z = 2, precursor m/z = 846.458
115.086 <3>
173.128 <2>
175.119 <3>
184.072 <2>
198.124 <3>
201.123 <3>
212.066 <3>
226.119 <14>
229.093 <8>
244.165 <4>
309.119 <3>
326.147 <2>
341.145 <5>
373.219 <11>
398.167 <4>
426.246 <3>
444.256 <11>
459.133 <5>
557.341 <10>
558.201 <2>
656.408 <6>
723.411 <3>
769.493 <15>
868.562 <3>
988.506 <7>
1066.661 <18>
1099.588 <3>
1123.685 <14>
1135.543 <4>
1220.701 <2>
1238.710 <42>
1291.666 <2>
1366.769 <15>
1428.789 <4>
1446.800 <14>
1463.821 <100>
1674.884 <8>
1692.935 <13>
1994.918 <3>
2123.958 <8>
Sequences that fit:
1. NNPQN[Deamidated]GPTVLVLAPTR 0.99
Cleavages seen: 12 of 15
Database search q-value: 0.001
Observed mass: 1690.901 Da
Order not fixed by the main ion series: P7-T8, P14-T15
What each peak is: 1463.821 = y14, 1238.710 = y12, 1066.661 = y10, 769.493 = y7, 1366.769 = y13, 1123.685 = y11, 1446.800 = y14-NH3, 226.119 = int PQ, 373.219 = y3, 444.256 = y4, 557.341 = y5, 229.093 = b2, 656.408 = y6, 341.145 = int PQN[Deamidated], 398.167 = int PQN[Deamidated]G, 212.066 = b2-NH3, 426.246 = y4-H2O, 309.119 = b3-NH3, 723.411 = y14-H2O 2+, 175.119 = y1, 198.124 = int PQ-CO, 868.562 = y8, 201.123 = int TV, 326.147 = b3, 1220.701 = y12-H2O, 173.128 = int TV-CO

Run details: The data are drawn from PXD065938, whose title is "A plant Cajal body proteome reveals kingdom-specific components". Origin (species): Nicotiana benthamiana. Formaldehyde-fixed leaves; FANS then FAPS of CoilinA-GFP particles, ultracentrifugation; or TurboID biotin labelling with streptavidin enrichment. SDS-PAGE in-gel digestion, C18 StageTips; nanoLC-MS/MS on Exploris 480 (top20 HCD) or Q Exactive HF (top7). Experimental condition: material: leaf nuclear fractions and isolated Cajal bodies; extract: fluorescence-activated sorted nuclei and particles, crosslink reversed; method: label-free, Orbitrap Exploris 480, top20 HCD; pooled peak list. The peptides come from proteins digested with trypsin. Fragments with a clear isotope pattern were recalculated as singly charged ions.